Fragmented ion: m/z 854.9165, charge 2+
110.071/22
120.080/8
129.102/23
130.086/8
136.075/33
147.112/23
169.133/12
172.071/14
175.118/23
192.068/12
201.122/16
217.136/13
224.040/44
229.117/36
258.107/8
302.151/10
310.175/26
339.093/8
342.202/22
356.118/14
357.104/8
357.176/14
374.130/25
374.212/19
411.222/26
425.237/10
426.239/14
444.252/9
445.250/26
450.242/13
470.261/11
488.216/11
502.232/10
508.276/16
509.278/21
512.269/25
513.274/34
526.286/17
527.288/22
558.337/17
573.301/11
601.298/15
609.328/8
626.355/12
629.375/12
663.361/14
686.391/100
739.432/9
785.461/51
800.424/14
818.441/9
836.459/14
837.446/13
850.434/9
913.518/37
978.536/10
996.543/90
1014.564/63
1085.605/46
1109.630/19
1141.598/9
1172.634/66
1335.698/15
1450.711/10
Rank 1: NGSDYSATQVGALAGAAR, probability 99%
Modifications: none; Chemical formula: C70H113N23O27; Precursor error: +0.5 ppm; Share of listed intensity explained: 42%; Order taken from the database: N1-G2, G15-A17
Peak identities: y1 at 175.118, y4 at 374.212, y5 at 445.250, y6 at 558.337, y7 at 629.375, y8 at 686.391, y9 at 785.461, y10 at 913.518, y11 at 1014.564, y12 at 1085.605, y13 at 1172.634, y14 at 1335.698, y15 at 1450.711, b2 at 172.071, b4 at 374.130, b4-H2O at 356.118, b4-NH3 at 357.104, imm Y at 136.075

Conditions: Peptides were generated by digestion with trypsin. Which instrument? Q Exactive HF.